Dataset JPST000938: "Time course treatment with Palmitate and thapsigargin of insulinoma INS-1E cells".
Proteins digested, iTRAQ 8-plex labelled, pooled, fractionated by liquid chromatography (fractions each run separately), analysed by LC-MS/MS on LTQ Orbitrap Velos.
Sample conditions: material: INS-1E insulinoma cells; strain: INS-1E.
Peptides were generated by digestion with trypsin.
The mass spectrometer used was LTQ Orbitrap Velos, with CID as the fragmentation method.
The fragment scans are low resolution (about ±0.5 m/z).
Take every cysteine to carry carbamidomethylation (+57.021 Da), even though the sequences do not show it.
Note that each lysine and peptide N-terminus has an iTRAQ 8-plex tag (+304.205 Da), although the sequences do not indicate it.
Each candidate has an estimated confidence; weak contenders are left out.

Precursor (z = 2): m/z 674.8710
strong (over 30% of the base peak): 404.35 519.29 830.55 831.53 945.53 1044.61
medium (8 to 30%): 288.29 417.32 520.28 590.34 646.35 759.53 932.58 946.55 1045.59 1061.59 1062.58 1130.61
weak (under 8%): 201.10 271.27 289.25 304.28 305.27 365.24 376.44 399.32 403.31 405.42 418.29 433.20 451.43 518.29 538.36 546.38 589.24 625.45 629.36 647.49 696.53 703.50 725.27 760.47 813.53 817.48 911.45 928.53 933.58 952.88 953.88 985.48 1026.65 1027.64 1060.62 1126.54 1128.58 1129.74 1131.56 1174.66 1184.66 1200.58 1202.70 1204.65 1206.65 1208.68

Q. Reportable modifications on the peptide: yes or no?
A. No, there is none to report.

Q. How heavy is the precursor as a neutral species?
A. With 1.00728 as the proton mass, (m/z − 1.00728) × 2 = 1347.727 Da.

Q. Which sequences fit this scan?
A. VDALNDEIR
P(correct): 99%

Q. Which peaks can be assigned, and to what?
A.
y7: 830.55
b2: 519.29
b7-NH3: 1044.61
y8: 945.53
y7 isotope: 831.53
b1: 404.35
y2: 288.29
b7: 1061.59
b6: 932.58
b7-NH3 isotope: 1045.59
y3: 417.32
y8 isotope: 946.55
b7 isotope: 1062.58
b3: 590.34
b2 isotope: 520.28
y5: 646.35
y6: 759.53
a1: 376.44
b6 isotope: 933.58
b4: 703.50
b8: 1174.66
y3 isotope: 418.29
y5 isotope: 647.49
y3-H2O: 399.32
y6 isotope: 760.47
y8-NH3: 928.53
b5: 817.48
b1 isotope: 405.42
y7-NH3: 813.53
y2-NH3: 271.27
y5-NH3: 629.36

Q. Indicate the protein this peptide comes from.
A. Structural maintenance of chromosomes protein 3 (Smc3, P97690, Rattus norvegicus), residues 797 to 805 (not unique: other genes encoding it, 1).

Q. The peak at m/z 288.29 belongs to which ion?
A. It is y2 at m/z 288.29: the last 2 residues (IR), charge 1+.

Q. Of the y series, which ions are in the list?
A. y2, y3, y5, y6, y7 and y8.